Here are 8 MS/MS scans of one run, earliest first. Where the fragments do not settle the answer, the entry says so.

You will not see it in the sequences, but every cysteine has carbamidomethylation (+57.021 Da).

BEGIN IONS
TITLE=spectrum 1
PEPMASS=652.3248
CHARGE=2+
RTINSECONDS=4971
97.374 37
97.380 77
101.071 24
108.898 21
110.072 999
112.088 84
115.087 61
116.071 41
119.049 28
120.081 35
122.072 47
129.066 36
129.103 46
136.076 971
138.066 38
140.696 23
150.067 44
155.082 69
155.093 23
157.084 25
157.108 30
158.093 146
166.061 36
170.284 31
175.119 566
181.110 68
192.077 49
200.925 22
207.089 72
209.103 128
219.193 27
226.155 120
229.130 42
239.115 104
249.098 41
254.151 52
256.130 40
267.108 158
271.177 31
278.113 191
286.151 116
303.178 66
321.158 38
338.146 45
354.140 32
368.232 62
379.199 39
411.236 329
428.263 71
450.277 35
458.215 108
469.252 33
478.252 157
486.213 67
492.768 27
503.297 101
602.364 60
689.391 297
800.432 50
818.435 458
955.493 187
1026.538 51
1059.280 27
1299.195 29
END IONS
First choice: GGYAHESVSLGAR (confidence 99%)
Matched intensity: 76%
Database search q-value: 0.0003
Measured neutral mass: 1302.635 Da
Fragment annotation:
internal-GA-CO	101.071
imm(H)	110.072
imm(R-NH3)	112.088
internal-GA	129.066
imm(Y)	136.076
y1-H2O	157.108
y1-NH3	158.093
y1	175.119
internal-AH-CO	181.110
internal-AH	209.103
y2-NH3	229.130
internal-HE-CO	239.115
internal-HE-H2O	249.098
internal-HE	267.108
b3	278.113
y3-NH3	286.151
y3	303.178
internal-AHE	338.146
internal-HES	354.140
a5	458.215
y9-H2O(2+)	469.252
y9(2+)	478.252
b5	486.213
y5	503.297
y6	602.364
y7	689.391
y8-H2O	800.432
y8	818.435
y9	955.493
y10	1026.538

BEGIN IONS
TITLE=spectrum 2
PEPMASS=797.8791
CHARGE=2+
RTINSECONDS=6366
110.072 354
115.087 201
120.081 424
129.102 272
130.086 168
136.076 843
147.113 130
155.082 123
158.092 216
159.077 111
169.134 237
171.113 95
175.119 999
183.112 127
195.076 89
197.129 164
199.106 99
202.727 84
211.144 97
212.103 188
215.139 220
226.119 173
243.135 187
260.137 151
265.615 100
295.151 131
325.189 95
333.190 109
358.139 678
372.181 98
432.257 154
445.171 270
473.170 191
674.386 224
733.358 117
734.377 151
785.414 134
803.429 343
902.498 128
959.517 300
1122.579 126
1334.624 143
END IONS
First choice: YPN[Ammonia-loss]DYGVELEVSAR (confidence 75%) / something unlisted (confidence 25%)
Measured neutral mass: 1593.744 Da
Fragment annotation:
imm(Y)	136.076
y1-NH3	158.092
internal-SA	159.077
y1	175.119
internal-PN[Ammonia-loss]	195.076
internal-EL-CO	215.139
internal-EL	243.135
y3	333.190
b3	358.139
y4	432.257
a4	445.171
b4	473.170
y6	674.386
y7-H2O	785.414
y7	803.429
y8	902.498
y9	959.517
y10	1122.579
y12	1334.624

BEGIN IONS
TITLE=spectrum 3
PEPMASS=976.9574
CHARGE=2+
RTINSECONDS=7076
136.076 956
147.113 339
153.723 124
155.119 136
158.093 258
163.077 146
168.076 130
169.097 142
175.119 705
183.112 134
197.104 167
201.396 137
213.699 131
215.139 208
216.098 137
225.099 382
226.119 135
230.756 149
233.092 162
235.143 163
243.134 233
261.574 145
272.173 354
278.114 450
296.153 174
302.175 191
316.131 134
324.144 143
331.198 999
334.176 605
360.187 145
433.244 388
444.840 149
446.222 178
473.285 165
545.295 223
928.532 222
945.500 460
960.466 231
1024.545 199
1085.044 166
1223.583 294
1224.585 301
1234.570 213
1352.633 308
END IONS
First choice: YNVSHEYDTLEEQLGR (confidence 85%) / something unlisted (confidence 15%)
Matched intensity: 33%
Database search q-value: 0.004
Measured neutral mass: 1951.900 Da
Fragment annotation:
imm(Y)	136.076
y1-NH3	158.093
y1	175.119
b2	278.114
y4	473.285
y8	945.500
y10	1223.583
y10 M+1	1224.585
y11	1352.633

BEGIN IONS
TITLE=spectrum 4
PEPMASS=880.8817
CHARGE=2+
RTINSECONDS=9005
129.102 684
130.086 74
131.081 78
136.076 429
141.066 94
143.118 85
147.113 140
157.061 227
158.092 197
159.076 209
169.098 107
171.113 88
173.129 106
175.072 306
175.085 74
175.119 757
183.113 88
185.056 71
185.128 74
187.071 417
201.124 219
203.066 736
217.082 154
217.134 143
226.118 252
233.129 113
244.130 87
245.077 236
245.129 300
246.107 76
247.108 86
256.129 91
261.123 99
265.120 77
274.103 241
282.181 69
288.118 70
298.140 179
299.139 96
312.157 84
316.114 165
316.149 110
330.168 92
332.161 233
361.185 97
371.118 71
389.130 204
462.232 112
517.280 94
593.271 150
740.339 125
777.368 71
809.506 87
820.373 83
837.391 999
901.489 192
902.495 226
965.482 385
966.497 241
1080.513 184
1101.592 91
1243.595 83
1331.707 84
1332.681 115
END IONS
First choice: SDADEYDKPFMTGER (confidence 99%)
Matched intensity: 60%
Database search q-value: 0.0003
Measured neutral mass: 1759.749 Da
Fragment annotation:
internal-TG-CO	131.081
imm(Y)	136.076
internal-TG-H2O	141.066
y1-NH3	158.092
internal-TG	159.076
a2	175.072
y1	175.119
b2-H2O	185.056
internal-DA	187.071
b2	203.066
internal-DE-CO	217.082
internal-PF-CO	217.134
internal-DK	244.130
internal-DE	245.077
internal-PF	245.129
a3	246.107
b3	274.103
internal-TGE	288.118
internal-ADE	316.114
y3	361.185
b4-H2O	371.118
b4	389.130
y4	462.232
y5	593.271
y6	740.339
y7-NH3	820.373
y7	837.391
y8	965.482
y9	1080.513

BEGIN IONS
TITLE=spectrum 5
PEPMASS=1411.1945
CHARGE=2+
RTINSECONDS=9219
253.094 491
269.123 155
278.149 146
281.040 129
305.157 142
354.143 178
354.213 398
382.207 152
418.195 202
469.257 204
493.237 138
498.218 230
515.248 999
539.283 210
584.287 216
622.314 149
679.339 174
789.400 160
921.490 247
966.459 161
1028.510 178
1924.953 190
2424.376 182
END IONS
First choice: HDTVTLTGAPAGTTGAGALAGLSTDDFFR via the M+1 peak (confidence 60%) / something unlisted (confidence 40%)
Measured neutral mass: 2820.374 Da (M+1 peak)
Fragment annotation:
b2	253.094
b3	354.143
y3	469.257
y4	584.287
y20	1924.953

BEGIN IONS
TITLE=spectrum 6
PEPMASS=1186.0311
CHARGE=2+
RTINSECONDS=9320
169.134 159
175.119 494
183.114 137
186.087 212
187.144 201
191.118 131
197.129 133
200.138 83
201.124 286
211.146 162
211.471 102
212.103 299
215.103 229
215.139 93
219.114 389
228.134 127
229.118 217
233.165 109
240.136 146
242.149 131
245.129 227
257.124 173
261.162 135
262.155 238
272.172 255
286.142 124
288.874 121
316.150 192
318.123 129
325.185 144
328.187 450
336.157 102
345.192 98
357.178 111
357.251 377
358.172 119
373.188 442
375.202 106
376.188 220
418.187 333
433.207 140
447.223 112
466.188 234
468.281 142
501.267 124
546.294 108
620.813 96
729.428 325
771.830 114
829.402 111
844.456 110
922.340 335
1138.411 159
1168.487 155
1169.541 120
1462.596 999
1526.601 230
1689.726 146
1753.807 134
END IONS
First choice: VDIFAANLPNLTDEEM[Oxidation]DMCR via the M+1 peak (confidence 70%) / something unlisted (confidence 30%)
Measured neutral mass: 2370.048 Da (M+1 peak)
Fragment annotation:
y1	175.119
b2	215.103
y2-NH3	318.123
b3	328.187
y3	466.188
b5	546.294
b8	844.456
y7-CH4SO	922.340
y9-CH4SO	1138.411
y12-CH4SO	1462.596
y12	1526.601
y14-CH4SO	1689.726

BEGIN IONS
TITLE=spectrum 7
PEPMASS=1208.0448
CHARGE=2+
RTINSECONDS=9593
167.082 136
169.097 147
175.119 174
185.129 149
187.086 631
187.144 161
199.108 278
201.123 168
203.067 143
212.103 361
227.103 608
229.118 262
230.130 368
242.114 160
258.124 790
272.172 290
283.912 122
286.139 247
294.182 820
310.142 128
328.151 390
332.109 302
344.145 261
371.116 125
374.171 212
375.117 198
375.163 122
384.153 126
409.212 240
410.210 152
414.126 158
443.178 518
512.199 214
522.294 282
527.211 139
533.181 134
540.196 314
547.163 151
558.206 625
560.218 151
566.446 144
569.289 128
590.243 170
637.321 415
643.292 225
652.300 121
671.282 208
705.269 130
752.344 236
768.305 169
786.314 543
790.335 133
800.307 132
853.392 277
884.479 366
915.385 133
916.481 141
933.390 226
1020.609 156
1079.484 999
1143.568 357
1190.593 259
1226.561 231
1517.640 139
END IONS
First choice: AWTGDSGDDGLLFPETDDLDFK via the M+1 peak (confidence 90%)
Matched intensity: 44%
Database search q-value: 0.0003
Measured neutral mass: 2414.075 Da (M+1 peak)
Fragment annotation:
a2	230.130
b2	258.124
internal-DGL	286.139
y2	294.182
internal-PET-H2O	310.142
internal-PET	328.151
internal-TDD	332.109
internal-DDL	344.145
internal-FPE	374.171
internal-DSGD	375.117
y3	409.212
internal-PETD	443.178
y4	522.294
internal-PETDD	558.206
y5	637.321
y6	752.344
y7	853.392
y9	1079.484
y10	1226.561

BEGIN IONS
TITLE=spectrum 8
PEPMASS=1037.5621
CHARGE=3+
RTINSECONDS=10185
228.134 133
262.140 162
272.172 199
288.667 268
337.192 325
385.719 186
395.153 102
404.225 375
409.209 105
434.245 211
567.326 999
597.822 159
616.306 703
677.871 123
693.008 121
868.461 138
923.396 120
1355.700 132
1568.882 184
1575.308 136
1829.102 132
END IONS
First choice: RPQPPPPPPFTLELPAIGSATLTDPDTGAR via the M+1 peak (confidence 60%) / something unlisted (confidence 40%)
Measured neutral mass: 3109.664 Da (M+1 peak)
Fragment annotation:
b5(2+)	288.667
b6(2+)	337.192
b7(2+)	385.719
y4	404.225
b8(2+)	434.245
b11-H2O(2+)	597.822
y6	616.306
y27-H2O(2+)	1355.700

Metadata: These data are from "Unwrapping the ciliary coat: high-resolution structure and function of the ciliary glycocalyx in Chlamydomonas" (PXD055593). The origin of the sample is Chlamydomonas reinhardtii. The study characterises the ciliary glycocalyx of Chlamydomonas reinhardtii, whose main component is the mucin-like glycoprotein FMG1B, using cryo-EM, cryo-ET and proteomics, and compares wild type with fmg1b and fmg1a-fmg1b mutants. The runs deposited here are in-source CID LC-MS/MS analyses of isolated cilia from the wild-type strain, used to identify N-glycosites of FMG1B. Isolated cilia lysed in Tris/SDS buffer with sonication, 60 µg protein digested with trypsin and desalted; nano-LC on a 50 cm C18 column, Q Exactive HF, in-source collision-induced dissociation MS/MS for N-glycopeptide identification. Sample conditions: strain: M32; genotype: wild type; material: isolated cilia. The protease used was trypsin. Peptides were fragmented with HCD and the spectra were recorded on Q Exactive HF.